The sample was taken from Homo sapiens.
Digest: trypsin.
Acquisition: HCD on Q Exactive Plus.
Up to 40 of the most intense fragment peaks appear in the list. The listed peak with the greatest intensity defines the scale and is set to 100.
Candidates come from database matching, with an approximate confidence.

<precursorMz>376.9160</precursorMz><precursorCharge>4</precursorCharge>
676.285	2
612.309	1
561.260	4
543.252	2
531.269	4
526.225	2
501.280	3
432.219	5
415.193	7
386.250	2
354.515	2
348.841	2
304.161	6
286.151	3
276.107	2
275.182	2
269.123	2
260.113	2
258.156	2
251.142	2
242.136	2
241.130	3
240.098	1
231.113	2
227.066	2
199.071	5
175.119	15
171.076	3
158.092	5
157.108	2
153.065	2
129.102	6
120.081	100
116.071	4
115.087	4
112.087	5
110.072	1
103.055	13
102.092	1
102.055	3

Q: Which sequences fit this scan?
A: FT[+79.9663]DTRKDEQER (confident)

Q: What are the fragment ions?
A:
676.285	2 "y5"
612.309	1 "n/a"
561.260	4 "y4"
543.252	2 "y4-H2O"
531.269	4 "y8++"
526.225	2 "n/a"
501.280	3 "DTRK internal"
432.219	5 "y3"
415.193	7 "y3-NH3"
386.250	2 "TRK internal"
354.515	2 "y8+++"
348.841	2 "n/a"
304.161	6 "y2"
286.151	3 "y2-H2O"
276.107	2 "n/a"
275.182	2 "n/a"
269.123	2 "n/a"
260.113	2 "n/a"
258.156	2 "TR internal"
251.142	2 "n/a"
242.136	2 "n/a"
241.130	3 "n/a"
240.098	1 "n/a"
231.113	2 "b2-H3PO4"
227.066	2 "n/a"
199.071	5 "n/a"
175.119	15 "y1"
171.076	3 "n/a"
158.092	5 "y1-NH3"
157.108	2 "y1-H2O"
153.065	2 "n/a"
129.102	6 "n/a"
120.081	100 "imm. F"
116.071	4 "n/a"
115.087	4 "n/a"
112.087	5 "imm. R-NH3"
110.072	1 "n/a"
103.055	13 "n/a"
102.092	1 "n/a"
102.055	3 "imm. E"